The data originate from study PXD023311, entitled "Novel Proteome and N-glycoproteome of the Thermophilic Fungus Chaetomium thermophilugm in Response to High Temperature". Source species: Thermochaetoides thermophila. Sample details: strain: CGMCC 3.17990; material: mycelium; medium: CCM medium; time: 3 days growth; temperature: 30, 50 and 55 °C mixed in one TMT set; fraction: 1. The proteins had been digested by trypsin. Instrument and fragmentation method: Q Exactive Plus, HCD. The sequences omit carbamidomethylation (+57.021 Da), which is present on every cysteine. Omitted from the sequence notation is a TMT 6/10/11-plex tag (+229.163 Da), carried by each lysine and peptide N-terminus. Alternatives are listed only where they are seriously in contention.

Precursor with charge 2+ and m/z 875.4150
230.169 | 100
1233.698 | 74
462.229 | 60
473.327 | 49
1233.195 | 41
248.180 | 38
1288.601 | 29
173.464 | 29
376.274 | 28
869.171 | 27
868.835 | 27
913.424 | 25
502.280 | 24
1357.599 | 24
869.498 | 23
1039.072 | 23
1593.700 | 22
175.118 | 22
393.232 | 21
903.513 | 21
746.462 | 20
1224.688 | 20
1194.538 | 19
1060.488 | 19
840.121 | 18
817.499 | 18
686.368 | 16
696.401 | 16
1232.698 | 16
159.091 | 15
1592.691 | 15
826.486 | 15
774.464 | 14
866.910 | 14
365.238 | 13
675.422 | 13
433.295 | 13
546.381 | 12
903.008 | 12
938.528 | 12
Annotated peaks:
175.118  y1 +R
462.229  y4 +ASE
1194.538  y11
1357.599  y12 +Y
393.232  b1 +Y
913.424  b6
1060.488  b7 +F
1288.601  b9 +ID
365.238  a1
866.910  precursor-17^2
230.169  cleaved tag
Candidates:
- YYGGNEFIDASER	99%
Modified residues: only the fixed ones | Molecular formula: C75[13C]4H113N18[15N]O26 | Calculated mass: 1748.8209 Da | Intensity explained: 34% | Backbone bonds with an ion: 6 of 12 | Organism: Chaetomium thermophilum | Order taken from the database: G3-E6, I8-D9, A10-E12